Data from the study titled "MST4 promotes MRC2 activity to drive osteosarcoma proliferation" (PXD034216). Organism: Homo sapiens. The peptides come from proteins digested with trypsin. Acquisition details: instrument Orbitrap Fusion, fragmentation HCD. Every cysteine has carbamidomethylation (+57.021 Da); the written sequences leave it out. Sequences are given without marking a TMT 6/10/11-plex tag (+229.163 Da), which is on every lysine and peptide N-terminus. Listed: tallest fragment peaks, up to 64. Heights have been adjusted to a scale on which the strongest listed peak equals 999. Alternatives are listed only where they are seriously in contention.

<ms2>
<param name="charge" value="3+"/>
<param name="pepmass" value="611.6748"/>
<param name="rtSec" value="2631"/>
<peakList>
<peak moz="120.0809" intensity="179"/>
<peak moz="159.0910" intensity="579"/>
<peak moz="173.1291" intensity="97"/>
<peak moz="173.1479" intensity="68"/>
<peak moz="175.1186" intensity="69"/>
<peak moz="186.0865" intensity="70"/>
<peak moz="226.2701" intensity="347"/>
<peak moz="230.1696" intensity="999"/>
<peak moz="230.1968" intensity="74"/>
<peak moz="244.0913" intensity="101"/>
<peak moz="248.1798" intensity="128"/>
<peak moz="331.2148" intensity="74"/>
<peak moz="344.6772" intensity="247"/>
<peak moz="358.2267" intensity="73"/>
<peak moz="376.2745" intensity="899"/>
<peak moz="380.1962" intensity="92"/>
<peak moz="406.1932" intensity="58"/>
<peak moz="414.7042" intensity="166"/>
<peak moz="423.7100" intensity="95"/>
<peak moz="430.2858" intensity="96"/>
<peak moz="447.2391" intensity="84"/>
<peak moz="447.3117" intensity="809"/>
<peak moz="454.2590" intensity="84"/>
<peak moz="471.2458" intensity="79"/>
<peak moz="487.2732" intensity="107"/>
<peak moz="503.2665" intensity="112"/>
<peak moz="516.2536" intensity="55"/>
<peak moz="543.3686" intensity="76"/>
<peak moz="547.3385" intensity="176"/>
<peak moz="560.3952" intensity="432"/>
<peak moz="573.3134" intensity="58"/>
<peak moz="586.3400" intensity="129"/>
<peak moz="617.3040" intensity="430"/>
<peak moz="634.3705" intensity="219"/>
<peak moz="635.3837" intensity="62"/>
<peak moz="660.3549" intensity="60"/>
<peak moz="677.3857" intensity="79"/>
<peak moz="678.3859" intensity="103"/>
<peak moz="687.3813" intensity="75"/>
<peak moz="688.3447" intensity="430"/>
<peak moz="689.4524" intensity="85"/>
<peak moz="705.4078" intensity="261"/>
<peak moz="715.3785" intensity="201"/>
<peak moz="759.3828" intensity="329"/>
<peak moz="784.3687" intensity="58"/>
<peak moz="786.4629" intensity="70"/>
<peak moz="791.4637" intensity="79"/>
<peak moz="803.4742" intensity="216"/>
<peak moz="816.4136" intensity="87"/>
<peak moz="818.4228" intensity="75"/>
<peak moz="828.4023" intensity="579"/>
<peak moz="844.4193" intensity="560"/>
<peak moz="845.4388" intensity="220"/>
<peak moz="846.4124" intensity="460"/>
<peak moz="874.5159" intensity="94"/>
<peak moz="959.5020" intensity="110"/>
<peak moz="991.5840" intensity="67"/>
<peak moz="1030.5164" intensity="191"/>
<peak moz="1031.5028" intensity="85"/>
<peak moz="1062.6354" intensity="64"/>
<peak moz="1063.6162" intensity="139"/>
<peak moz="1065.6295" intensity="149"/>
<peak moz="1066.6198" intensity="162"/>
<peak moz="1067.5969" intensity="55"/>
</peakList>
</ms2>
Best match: SGENAASLANELAK, probability 99%
Modified residues: only the fixed ones
Calculated monoisotopic mass: 1832.0045 Da
Share of listed intensity explained: 51%
Cleavages seen: 10 of 13
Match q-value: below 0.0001
Order taken from the database: S1-E3, N10-E11
Annotation: internal NA at 186.0865, whole tag at 230.1696, internal EN at 244.0913, y1 at 376.2745, y2-NH3 at 430.2858, y2 at 447.3117, b3 at 503.2665, y3-NH3 at 543.3686, y3 at 560.3952, b4 at 617.3040, b5 at 688.3447, b6 at 759.3828, y5-NH3 at 786.4629, y5 at 803.4742, a7 at 818.4228, b7-H2O at 828.4023, b7 at 846.4124, y6 at 874.5159, b8 at 959.5020